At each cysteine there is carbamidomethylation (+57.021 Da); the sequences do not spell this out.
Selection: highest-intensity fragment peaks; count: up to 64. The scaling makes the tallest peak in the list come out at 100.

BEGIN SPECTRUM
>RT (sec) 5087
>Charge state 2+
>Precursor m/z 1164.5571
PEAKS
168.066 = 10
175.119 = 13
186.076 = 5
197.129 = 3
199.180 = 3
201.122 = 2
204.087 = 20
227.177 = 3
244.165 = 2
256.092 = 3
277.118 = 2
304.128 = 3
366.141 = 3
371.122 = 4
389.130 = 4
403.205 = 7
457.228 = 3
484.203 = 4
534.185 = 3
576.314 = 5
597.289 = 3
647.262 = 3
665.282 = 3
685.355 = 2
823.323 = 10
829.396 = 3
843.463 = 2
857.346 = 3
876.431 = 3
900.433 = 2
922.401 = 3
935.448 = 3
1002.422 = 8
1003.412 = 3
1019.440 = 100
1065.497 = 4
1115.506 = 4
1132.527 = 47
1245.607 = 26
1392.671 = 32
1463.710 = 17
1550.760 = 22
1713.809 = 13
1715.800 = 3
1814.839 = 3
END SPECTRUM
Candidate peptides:
1) ILDDGTYSAFILPVCMENNR | 0.99
PTMs: only the fixed ones
Molecular formula: C101H158N26O33S2
Calculated monoisotopic mass: 2327.0926 Da
Share of listed intensity explained: 78%
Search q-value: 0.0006
From protein: VWFA domain-containing protein (DPMN_143807, A0A9D4JKC9)
Position in protein: 651-670
Neutral mass: 2327.100 Da
Order taken from the database: C15-E17
Fragment ions: 175.12 y1, 403.21 y3, 823.32 y6, 922.40 y7, 1019.44 y8, 1132.53 y9, 1245.61 y10, 1392.67 y11, 1463.71 y12, 1550.76 y13, 1713.81 y14, 1814.84 y15, 227.18 b2, 457.23 b4, 1002.42 y8-NH3, 1115.51 y9-NH3, 597.29 b6-H2O, 1065.50 b10-H2O, 199.18 a2, 197.13 int. PV, 389.13 int. DDGT

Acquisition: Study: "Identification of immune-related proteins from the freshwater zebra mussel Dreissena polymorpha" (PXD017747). Sample: Dreissena polymorpha. Digestion enzyme: trypsin. What were the spectra measured on? Q Exactive HF.